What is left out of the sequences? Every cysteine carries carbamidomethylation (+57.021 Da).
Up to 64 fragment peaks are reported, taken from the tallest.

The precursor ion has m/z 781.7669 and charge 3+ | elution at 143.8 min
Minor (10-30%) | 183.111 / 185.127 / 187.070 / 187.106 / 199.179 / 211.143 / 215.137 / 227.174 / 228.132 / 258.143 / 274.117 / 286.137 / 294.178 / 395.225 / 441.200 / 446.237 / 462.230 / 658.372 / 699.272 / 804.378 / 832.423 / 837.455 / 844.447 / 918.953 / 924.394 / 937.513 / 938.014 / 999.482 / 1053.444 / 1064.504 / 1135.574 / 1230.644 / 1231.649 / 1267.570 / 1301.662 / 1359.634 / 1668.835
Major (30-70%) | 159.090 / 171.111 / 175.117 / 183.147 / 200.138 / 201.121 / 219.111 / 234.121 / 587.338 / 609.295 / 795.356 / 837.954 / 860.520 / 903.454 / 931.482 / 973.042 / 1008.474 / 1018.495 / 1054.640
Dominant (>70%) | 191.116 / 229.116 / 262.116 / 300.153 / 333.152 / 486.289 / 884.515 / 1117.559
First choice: LDAVASLPTRDEALAQLLATFK - very likely
PTMs: none
Formula: C105H175N27O33
Theoretical neutral mass: 2342.2846 Da
Cleavages seen: 6 of 21
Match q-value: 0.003
Neutral mass: 2342.279 Da
Residues whose order the peaks leave open: L1-D2, V4-A5, S6-L7, P8-A19, F21-K22
Fragment annotation: 201.121 (a(2)); 229.116 (b(2)); 294.178 (y(2)); 300.153 (b(3)); 395.225 (y(3)); 837.455 (y(15)^2+); 837.954 (y(15)^2+ M+1); 937.513 (y(17)^2+); 938.014 (y(17)^2+ M+1)

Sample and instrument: Enzyme: trypsin. These are HCD spectra acquired on Q Exactive.